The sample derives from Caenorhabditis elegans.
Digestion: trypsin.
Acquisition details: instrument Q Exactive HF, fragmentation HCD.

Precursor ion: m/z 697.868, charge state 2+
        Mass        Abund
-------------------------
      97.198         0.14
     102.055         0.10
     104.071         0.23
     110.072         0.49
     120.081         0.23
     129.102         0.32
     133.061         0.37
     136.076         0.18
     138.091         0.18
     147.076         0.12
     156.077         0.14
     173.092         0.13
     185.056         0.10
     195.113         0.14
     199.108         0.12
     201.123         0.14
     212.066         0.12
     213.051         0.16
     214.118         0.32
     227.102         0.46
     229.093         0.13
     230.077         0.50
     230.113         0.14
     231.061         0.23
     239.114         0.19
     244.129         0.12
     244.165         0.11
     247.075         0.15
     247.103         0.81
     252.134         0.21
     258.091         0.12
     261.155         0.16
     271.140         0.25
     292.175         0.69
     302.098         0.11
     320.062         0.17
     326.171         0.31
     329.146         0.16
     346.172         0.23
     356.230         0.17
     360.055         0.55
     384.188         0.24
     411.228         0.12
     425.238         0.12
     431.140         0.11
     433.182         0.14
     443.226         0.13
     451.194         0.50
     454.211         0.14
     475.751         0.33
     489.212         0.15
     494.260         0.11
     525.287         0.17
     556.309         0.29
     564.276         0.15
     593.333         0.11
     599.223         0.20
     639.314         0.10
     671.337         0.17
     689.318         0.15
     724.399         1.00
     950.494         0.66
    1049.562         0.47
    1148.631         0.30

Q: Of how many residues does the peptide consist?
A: The peptide has 12 residues.

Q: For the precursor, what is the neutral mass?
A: 1393.721 Da, where the mass equals 2 times (m/z − 1.00728).

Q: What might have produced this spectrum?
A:
#1 IK(gg)AEPAPEVVNN (0.99)

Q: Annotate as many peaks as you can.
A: E immonium at 102.055, y1 at 133.061, y2-H2O at 229.093, y2-NH3 at 230.077, y2 at 247.103, int. PEV at 326.171, y3-NH3 at 329.146, y3 at 346.172, b2 at 356.230, b7 2+ at 411.228, int. PEVV at 425.238, int. K(gg)AE at 443.226, b8 2+ at 475.751, int. PAPEV at 494.260, b9 2+ at 525.287, b4 at 556.309, int. PAPEVV at 593.333, y6 at 671.337, b6 at 724.399, b8 at 950.494, b9 at 1049.562, b10 at 1148.631

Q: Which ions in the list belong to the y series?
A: y1, y2, y3 and y6.

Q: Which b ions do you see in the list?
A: b2, b4, b6, b7, b8, b9 and b10.

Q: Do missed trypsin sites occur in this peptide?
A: No site was missed.

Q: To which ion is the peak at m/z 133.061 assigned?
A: m/z 133.061 = y1; the last residue (N), charge 1+.